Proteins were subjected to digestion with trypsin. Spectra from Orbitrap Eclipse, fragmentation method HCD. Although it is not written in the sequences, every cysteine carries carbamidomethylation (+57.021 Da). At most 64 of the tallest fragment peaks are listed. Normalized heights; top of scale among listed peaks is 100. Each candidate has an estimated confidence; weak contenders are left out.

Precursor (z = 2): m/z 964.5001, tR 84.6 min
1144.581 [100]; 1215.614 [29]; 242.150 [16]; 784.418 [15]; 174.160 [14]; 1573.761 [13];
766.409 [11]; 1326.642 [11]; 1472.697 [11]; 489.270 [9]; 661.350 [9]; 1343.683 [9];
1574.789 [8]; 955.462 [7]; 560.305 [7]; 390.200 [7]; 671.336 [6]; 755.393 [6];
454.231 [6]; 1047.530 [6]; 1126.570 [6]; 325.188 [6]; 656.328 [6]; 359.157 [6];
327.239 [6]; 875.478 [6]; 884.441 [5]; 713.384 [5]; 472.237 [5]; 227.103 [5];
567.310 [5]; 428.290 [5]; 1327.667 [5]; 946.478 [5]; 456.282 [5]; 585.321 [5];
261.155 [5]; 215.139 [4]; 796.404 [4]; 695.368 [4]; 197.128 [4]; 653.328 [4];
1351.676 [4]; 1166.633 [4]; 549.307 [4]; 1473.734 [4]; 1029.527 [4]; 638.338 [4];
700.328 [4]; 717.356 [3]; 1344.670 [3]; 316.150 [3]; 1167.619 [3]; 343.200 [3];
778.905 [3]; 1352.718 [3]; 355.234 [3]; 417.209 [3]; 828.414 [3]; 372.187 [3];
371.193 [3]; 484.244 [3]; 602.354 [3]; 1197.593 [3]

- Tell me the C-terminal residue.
  It is lysine (K).

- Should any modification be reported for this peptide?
  Modifications to report: none.

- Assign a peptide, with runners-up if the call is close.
  AGLLTEQAPGDTLTAVENK
Probability: 99%

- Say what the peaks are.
  197.128 -> internal-LT-H2O, 215.139 -> internal-LT, 242.150 -> b3, 261.155 -> y2, 327.239 -> a4, 355.234 -> b4, 359.157 -> internal-TEQ, 372.187 -> y3-H2O, 390.200 -> y3, 456.282 -> b5, 472.237 -> y4-NH3, 489.270 -> y4, 560.305 -> y5, 567.310 -> b6-H2O, 585.321 -> b6, 661.350 -> y6, 695.368 -> b7-H2O, 713.384 -> b7, 766.409 -> b8-H2O, 784.418 -> b8, 875.478 -> y8, 1029.527 -> y10-H2O, 1047.530 -> y10, 1126.570 -> y11-H2O, 1144.581 -> y11, 1197.593 -> y12-H2O, 1215.614 -> y12, 1326.642 -> y13-NH3, 1343.683 -> y13, 1351.676 -> b14-NH3, 1472.697 -> y14, 1573.761 -> y15

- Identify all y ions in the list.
  y2, y3, y4, y5, y6, y8, y10, y11, y12, y13, y14 and y15.